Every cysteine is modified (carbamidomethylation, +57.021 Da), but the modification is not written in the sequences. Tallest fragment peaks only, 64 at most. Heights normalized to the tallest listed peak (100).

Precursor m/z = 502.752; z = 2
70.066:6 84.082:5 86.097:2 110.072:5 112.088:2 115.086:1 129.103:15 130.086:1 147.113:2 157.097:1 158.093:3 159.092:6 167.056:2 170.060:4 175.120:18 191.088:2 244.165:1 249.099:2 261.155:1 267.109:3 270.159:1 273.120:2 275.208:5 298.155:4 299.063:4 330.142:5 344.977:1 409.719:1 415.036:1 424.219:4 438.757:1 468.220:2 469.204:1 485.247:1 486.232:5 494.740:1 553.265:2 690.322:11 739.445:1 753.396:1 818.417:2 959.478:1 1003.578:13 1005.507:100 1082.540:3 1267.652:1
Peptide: WKHEYGGK
Assignment confidence: 90%
Intensity explained: 23% | Bond coverage: 6 of 7 | Observed mass: 1003.489 Da
Fragment annotation:
84.082	imm K-NH3
110.072	imm H
129.103	y1-H2O
130.086	y1-NH3
147.113	y1
159.092	imm W
261.155	y3
298.155	b2-NH3
409.719	y7^2
424.219	y4
553.265	y5
690.322	y6
818.417	y7

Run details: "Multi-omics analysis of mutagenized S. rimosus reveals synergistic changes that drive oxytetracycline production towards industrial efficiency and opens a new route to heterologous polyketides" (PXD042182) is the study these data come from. Taxon: Streptomyces rimosus subsp. rimosus. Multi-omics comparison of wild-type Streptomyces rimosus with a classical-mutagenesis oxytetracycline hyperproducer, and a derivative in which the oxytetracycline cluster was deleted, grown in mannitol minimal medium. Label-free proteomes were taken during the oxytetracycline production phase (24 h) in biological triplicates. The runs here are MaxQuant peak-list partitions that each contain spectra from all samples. Experimental condition: material: cells. Proteins were digested with trypsin. Acquisition instrument: Q Exactive HF. Note that fragments of known charge are reported as if singly charged.